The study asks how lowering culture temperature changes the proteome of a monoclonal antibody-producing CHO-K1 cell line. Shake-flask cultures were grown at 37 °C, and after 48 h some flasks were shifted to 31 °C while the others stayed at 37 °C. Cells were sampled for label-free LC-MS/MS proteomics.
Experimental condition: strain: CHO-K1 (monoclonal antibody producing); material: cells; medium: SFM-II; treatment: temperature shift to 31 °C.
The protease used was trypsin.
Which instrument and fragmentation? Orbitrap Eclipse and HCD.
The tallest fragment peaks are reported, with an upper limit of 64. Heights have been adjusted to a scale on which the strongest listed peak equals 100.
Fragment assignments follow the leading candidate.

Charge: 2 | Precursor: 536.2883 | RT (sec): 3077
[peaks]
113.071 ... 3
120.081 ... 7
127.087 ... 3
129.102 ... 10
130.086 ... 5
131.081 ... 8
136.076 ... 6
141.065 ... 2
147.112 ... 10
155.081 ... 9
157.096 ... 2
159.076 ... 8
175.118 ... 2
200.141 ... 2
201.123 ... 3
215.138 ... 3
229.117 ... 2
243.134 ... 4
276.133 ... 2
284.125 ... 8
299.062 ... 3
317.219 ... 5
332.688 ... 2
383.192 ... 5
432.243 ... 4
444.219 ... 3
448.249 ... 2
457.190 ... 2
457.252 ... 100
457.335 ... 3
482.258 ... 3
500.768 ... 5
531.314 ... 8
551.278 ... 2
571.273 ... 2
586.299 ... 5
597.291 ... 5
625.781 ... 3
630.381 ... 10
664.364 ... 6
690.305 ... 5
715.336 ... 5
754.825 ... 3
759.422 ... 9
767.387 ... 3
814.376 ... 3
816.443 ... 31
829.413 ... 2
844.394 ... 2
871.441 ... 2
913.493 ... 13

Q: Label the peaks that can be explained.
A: {"y(1)+ +K": 147.112, "y(3)+ +AV": 317.219, "y(4)+ +D": 432.243, "y(5)+ +V": 531.314, "y(6)+ +V": 630.381, "y(7)+ +E": 759.422, "y(8)+ +G": 816.443, "y(9)+ +P": 913.493, "y(9)++": 457.252, "y(10)++ +S": 500.768, "b(2)+ +AS": 159.076, "y(1)-H2O+": 129.102, "y(1)-NH3+": 130.086, "y(9)-H2O++": 448.249, "b(2)-H2O+": 141.065, "a(2)+": 131.081, "int(PG-CO)": 127.087, "int(PG)": 155.081, "int(EV-CO)": 201.123, "int(EV)": 229.117, "int(PGE)": 284.125, "int(PGEV)": 383.192, "int(PGEVV)": 482.258, "int(PGEVVD)": 597.291}

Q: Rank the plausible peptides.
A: ASPGEVVDAVK
Conf.: 0.99
Other candidates: none

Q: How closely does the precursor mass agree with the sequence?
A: The calculated m/z equals 536.2877; accordingly, the error equals +1.2 ppm.